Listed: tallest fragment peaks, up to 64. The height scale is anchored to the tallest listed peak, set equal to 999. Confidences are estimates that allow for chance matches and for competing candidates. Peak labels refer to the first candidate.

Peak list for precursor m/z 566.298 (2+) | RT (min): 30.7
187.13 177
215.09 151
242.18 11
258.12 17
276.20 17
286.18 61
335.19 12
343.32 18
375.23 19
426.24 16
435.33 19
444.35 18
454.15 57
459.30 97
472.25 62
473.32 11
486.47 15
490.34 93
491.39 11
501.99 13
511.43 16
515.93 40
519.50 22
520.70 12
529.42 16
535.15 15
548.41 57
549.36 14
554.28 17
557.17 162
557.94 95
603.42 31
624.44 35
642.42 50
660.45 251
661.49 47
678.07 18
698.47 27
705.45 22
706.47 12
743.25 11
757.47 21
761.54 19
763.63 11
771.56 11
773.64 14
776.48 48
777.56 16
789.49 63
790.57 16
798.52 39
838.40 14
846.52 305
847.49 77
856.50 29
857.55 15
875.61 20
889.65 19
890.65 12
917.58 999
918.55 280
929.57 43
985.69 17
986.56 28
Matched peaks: {"490.34": "y4", "603.42": "y5 +I", "660.45": "y6 +G", "789.49": "y7 +E", "846.52": "y8 +G", "917.58": "y9 +A", "459.30": "y9(2+)", "515.93": "y10(2+) +L", "215.09": "b2 +TL", "286.18": "b3 +A", "757.47": "b8", "856.50": "b9 +V", "624.44": "b7-18", "187.13": "a2", "557.17": "p-18(2+)", "491.39": "y4 13C", "661.49": "y6 13C", "790.57": "y7 13C", "847.49": "y8 13C", "857.55": "b9 13C", "918.55": "y9 13C"}
Putative peptide: TLAGEGIDVEK
How sure: 99%
PTMs: none; Calculated mass: 1130.5819 Da; Share of listed intensity explained: 74%; Cleavages seen: 9 of 10; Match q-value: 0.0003

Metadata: Experimental condition: run type: fraction series; organism: Methanosaeta and Candidatus Velamenicoccus archaeovorus (enrichment culture); material: cells; medium: methanogenic medium with limonene as carbon source; extract: 10 000 S pellet (10kS cells); fraction: gel slice 10. Peptides were produced with trypsin as the protease. Instrument = LTQ Orbitrap Velos; fragmentation = CID. Fragment tolerance: 0.5 m/z.